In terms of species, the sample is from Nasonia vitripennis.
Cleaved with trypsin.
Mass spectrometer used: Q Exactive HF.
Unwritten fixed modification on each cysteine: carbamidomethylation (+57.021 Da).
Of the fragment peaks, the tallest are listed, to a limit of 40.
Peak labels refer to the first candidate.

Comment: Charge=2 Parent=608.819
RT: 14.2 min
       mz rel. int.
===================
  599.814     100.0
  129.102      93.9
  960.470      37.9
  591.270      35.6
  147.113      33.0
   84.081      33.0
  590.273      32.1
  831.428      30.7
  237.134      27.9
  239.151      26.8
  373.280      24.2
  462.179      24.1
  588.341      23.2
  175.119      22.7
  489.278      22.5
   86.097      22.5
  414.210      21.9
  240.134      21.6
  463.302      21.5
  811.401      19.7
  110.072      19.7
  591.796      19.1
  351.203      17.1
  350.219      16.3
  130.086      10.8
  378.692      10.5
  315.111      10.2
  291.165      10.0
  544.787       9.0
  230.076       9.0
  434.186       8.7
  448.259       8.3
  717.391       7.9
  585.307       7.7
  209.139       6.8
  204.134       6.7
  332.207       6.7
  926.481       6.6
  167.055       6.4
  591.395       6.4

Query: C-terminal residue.
Arginine, written R.

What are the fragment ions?
y1 at 175.119, y4 at 489.278, y5 at 588.341, y6 at 717.391, y7 at 831.428, y8 at 960.470, y9++ at 544.787, b2-H2O at 239.151, b2-NH3 at 240.134, parent-H2O++ at 599.814, Imm-K-NH3 at 84.081, Imm-L/I at 86.097

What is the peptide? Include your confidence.
* QKENEVSNLR (confidence 99%)

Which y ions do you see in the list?
y1, y4, y5, y6, y7, y8 and y9.

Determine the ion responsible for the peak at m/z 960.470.
Assignment for m/z 960.470: y8, i.e. the last 8 residues (ENEVSNLR), charge 1+.

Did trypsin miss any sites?
Total missed: 1 (after K2).

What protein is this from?
Kinectin (A0A7M7LV56), residues 995 to 1004 (shared; other genes: 12).